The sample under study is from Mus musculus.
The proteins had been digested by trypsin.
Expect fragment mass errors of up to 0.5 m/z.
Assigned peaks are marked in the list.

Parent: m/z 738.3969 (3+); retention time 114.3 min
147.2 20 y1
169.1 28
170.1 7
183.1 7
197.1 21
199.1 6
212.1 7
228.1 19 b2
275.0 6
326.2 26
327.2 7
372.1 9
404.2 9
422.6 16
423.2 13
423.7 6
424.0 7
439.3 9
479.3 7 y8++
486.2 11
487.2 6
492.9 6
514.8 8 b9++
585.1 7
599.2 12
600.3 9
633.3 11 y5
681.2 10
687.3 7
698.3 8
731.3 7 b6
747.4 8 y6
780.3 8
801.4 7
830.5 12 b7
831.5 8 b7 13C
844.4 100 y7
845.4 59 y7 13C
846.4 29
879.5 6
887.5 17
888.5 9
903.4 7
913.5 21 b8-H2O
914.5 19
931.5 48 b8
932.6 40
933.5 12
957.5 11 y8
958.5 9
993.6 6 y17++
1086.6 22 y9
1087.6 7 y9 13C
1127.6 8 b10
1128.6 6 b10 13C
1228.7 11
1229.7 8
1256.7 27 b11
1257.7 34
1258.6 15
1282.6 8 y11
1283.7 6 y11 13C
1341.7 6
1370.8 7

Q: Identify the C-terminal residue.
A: Lysine, symbol K.

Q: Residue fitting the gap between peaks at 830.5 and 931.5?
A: Delta = 101.0; match: threonine (T) (residue mass 101.0).

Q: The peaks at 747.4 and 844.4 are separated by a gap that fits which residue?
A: Difference 97.0, in line with proline (P) (residue mass 97.1).

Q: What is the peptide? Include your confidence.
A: LNAFREVTPVELPNC(cam)NLVK (99%)